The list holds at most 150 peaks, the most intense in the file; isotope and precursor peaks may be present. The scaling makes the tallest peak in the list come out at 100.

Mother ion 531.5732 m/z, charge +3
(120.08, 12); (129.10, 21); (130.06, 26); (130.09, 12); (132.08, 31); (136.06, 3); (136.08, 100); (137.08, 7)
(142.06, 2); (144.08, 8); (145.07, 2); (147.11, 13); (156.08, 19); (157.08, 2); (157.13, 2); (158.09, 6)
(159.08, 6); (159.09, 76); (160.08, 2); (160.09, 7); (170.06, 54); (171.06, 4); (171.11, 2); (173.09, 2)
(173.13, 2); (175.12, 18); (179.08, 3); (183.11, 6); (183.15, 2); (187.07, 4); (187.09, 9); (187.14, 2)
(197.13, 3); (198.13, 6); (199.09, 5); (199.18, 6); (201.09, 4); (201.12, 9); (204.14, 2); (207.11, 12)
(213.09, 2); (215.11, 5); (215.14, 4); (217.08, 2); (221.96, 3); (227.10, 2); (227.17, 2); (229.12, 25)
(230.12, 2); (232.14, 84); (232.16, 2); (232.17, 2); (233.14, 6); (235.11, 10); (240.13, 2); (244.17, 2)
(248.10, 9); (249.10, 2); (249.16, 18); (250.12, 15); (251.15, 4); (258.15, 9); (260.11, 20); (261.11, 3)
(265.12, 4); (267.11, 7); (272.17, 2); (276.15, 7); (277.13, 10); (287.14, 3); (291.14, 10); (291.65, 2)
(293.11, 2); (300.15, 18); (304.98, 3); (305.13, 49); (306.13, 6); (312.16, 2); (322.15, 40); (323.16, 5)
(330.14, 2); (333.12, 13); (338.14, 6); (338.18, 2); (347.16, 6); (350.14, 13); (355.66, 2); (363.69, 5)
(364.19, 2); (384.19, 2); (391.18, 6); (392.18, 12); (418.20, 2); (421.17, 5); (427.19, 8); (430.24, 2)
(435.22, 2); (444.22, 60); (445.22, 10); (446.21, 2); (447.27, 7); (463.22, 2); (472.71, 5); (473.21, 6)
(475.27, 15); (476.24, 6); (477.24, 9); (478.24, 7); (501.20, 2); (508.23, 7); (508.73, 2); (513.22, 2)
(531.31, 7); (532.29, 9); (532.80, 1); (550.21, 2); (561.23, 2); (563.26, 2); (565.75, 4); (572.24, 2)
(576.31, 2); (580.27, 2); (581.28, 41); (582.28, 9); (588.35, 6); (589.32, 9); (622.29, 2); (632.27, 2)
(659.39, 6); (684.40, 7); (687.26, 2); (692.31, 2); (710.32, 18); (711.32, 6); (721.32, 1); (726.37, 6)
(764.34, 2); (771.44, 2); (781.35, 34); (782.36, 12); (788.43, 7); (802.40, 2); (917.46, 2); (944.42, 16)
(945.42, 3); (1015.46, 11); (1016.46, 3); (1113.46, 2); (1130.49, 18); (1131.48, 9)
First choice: WYLDAYAEHPDGR [99%]
PTMs: none
Formula: C73H97N19O22
Error: -4.9 ppm
Bonds covered: 11 of 12
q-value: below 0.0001
Protein match: Condensin-2 complex subunit H2 (Ncaph2, Q8BSP2)
Residues: 357-369
Organism: Mus musculus
Precursor neutral mass: 1591.698 Da
Order not fixed by the main ion series: W1-Y2
Peak assignments:
* 136.08 = immonium Y
* 137.08 = immonium Y isotope
* 158.09 = y1-NH3
* 159.08 = internal DA-CO
* 159.09 = immonium W
* 160.09 = immonium W isotope
* 173.09 = internal AE-CO
* 175.12 = y1
* 187.07 = internal DA
* 201.09 = internal AE
* 201.12 = internal LD-CO
* 207.11 = internal AY-CO
* 213.09 = internal PD
* 215.11 = y2-NH3
* 229.12 = internal LD
* 230.12 = internal LD isotope
* 232.14 = y2
* 233.14 = y2 isotope
* 235.11 = internal AY
* 249.10 = internal EH-H2O
* 267.11 = internal EH
* 291.14 = y5^2+
* 291.65 = y5^2+ isotope
* 300.15 = internal LDA
* 322.15 = a2
* 323.16 = a2 isotope
* 330.14 = y3-NH3
* 338.14 = internal AEH
* 347.16 = y3
* 355.66 = y6^2+
* 391.18 = y7^2+
* 392.18 = internal YLD
* 421.17 = internal DAYA
* 427.19 = y4-NH3
* 444.22 = y4
* 445.22 = y4 isotope
* 463.22 = internal YLDA
* 472.71 = y8^2+
* 508.23 = y9^2+
* 508.73 = y9^2+ isotope
* 563.26 = y5-H2O
* 565.75 = y10^2+
* 581.28 = y5
* 582.28 = y5 isotope
* 622.29 = y11^2+
* 692.31 = y6-H2O
* 710.32 = y6
* 711.32 = y6 isotope
* 781.35 = y7
* 782.36 = y7 isotope
* 944.42 = y8
* 945.42 = y8 isotope
* 1015.46 = y9
* 1016.46 = y9 isotope
* 1113.46 = y10-NH3
* 1130.49 = y10
* 1131.48 = y10 isotope

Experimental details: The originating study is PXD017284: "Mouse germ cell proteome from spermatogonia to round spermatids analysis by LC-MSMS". Sample origin: Mus musculus. Sample details: material: male germ cells; fraction: fraction 1. The proteins were cleaved with trypsin. Spectra were recorded on Q Exactive HF using HCD fragmentation.